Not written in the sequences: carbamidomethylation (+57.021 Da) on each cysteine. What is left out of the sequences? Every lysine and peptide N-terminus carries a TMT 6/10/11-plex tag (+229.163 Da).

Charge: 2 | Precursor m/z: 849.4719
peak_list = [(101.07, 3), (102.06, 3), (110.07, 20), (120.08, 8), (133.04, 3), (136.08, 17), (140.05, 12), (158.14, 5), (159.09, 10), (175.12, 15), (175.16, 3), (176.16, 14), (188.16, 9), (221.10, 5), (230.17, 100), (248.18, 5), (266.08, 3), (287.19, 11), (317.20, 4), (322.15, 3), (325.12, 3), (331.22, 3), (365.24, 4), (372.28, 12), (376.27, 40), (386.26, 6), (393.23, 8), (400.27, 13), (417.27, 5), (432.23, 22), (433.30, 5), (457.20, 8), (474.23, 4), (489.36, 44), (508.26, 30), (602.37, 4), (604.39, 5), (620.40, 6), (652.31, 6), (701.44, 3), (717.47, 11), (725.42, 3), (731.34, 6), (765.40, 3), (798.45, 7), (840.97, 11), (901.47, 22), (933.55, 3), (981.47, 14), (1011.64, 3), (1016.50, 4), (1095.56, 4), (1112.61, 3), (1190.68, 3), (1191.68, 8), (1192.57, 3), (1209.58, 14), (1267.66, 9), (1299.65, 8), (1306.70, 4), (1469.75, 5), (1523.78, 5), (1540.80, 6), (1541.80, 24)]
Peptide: YDGSLTDLDIK, secure
Mods: only the fixed ones
Elemental formula: C70[13C]8H126N14[15N]2O25
Theoretical neutral mass: 1696.9289 Da
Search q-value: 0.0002
Precursor neutral mass: 1696.929 Da
Peak assignments: Imm-Y 136.08 | whole tag 230.17 | a(1) 365.24 | y(1) 376.27 | b(1) 393.23 | y(2) 489.36 | b(2) 508.26 | y(3) 604.39 | b(4) 652.31 | y(4) 717.47 | b(5) 765.40 | precursor-NH3 2+ 840.97 | y(6) 933.55 | b(7) 981.47 | y(9) 1190.68 | b(9) 1209.58

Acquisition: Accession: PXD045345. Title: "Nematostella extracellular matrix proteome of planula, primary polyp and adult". The sample is from Nematostella vectensis. Recorded for this sample: material: decellularized mesoglea (extracellular matrix). Proteolysis: trypsin. Spectra from Q Exactive.